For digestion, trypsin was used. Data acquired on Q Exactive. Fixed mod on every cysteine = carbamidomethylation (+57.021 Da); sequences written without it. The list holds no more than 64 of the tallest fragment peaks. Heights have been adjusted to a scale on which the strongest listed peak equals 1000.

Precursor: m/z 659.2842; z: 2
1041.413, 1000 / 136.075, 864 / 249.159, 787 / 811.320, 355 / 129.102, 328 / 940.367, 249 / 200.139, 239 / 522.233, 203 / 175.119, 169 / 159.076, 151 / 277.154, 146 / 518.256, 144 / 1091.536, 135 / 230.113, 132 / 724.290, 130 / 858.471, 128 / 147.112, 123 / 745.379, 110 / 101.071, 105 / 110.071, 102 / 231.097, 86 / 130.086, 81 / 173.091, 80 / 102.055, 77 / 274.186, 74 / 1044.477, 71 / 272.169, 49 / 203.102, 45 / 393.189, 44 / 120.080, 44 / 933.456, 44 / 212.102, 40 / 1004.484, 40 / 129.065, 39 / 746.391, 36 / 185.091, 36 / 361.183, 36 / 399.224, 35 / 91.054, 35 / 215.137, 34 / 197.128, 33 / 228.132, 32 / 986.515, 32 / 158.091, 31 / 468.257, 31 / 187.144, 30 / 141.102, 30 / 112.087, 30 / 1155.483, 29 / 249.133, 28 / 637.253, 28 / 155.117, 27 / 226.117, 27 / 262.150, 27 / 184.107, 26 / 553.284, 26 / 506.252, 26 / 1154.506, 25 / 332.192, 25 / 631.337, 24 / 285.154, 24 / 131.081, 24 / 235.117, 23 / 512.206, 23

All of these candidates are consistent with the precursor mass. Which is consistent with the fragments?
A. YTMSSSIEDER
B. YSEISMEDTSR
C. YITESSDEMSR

Answer: C, YITESSDEMSR.

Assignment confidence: 99%
Assignments: {"y1": 175.119, "y2": 262.150, "y3": 393.189, "y4": 522.233, "y5": 637.253, "y6": 724.290, "y7": 811.320, "y8": 940.367, "y9": 1041.413, "y10": 1154.506, "b2": 277.154, "y1-NH3": 158.091, "y9-H2O++": 512.206, "a2": 249.159, "IT-CO internal": 187.144, "IT-H2O internal": 197.128, "TE-CO internal": 203.102, "IT internal": 215.137, "TE internal": 231.097, "E immonium": 102.055, "R-NH3 immonium": 112.087, "Y immonium": 136.075}